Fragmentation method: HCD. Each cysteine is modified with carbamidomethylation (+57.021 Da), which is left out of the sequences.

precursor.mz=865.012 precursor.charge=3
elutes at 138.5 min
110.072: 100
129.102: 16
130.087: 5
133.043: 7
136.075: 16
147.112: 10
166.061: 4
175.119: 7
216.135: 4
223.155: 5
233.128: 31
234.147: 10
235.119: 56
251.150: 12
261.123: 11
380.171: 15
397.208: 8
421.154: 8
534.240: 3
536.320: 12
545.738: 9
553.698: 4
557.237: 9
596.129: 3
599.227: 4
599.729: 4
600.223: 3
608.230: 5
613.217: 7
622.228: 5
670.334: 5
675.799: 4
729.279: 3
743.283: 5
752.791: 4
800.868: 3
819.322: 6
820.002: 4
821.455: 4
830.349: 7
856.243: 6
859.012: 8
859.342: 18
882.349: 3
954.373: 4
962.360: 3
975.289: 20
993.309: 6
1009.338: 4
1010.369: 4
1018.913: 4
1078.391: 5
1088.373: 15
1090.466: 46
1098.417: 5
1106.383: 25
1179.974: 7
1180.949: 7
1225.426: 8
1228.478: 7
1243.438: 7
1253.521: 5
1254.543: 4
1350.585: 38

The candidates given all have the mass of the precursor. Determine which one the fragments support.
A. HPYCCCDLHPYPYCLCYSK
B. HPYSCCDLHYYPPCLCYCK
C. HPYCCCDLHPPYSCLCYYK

Selected: A, HPYCCCDLHPYPYCLCYSK. Looking at matched b and y ions, we get 24 for A, 5 for B and 14 for C.

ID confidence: almost certain, 99%
Peak labels: Imm-H = 110.07, y1-H2O = 129.10, y1-NH3 = 130.09, Imm-C(cam) = 133.04, Imm-Y = 136.08, y1 = 147.11, y2-H2O = 216.14, internal LH-CO = 223.16, internal PY-CO = 233.13, y2 = 234.15, b2 = 235.12, internal LH = 251.15, internal PY = 261.12, b3-H2O = 380.17, y3 = 397.21, internal PYC = 421.15, internal PYCL = 534.24, y8++ = 545.74, b8++ = 553.70, y4 = 557.24, internal CCCD = 596.13, b9-H2O++ = 613.22, b9++ = 622.23, y5 = 670.33, y10++ = 675.80, b11-H2O++ = 743.28, y12++ = 800.87, y18+++ = 819.32, y6 = 830.35, internal PYCCCD = 856.24, p-H2O+++ = 859.01, p-NH3+++ = 859.34, b13++ = 882.35, b14++ = 962.36, b7-H2O = 975.29, b7 = 993.31, b15++ = 1018.91, a8 = 1078.39, b8-H2O = 1088.37, y8 = 1090.47, y16++ = 1098.42, b8 = 1106.38, y17++ = 1179.97, b9-H2O = 1225.43, y18++ = 1228.48, b9 = 1243.44, y9 = 1253.52, y10 = 1350.59